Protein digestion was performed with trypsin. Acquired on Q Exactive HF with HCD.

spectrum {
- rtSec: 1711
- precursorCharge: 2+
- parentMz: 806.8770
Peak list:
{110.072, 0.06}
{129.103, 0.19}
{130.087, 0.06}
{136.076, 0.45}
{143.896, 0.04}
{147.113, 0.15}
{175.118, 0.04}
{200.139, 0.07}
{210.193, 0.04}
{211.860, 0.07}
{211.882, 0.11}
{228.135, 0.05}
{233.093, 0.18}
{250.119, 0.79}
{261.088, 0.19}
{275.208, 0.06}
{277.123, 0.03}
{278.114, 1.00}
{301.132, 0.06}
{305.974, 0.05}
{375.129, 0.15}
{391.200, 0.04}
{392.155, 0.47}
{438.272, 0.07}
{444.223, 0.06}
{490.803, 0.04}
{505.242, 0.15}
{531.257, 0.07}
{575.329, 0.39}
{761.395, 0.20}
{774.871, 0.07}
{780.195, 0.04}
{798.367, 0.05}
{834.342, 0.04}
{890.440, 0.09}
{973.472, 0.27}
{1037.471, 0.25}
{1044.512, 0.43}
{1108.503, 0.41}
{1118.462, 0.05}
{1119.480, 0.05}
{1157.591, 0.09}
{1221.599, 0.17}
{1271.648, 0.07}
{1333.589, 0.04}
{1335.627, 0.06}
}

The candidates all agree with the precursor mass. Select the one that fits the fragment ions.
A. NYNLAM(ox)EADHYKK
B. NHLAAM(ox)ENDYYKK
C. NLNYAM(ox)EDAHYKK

A fits best. Match counts for b and y ions: 13 for A, 3 for B and 10 for C.

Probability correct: 99%
Peak assignments: 110.072 H immonium; 129.103 y1-18; 130.087 y1-17; 136.076 Y immonium; 147.113 y1; 200.139 internal NL-28; 228.135 internal NL; 250.119 a2; 261.088 b2-17; 275.208 y2; 278.114 b2; 301.132 internal HY; 375.129 b3-17; 391.200 internal YNL; 392.155 b3; 438.272 y3; 505.242 b4; 575.329 y4; 761.395 y6; 774.871 precursor-64^2; 798.367 precursor-17^2; 834.342 b7-18; 890.440 y7; 973.472 y8-64; 1037.471 y8; 1044.512 y9-64; 1108.503 y9; 1157.591 y10-64; 1221.599 y10; 1335.627 y11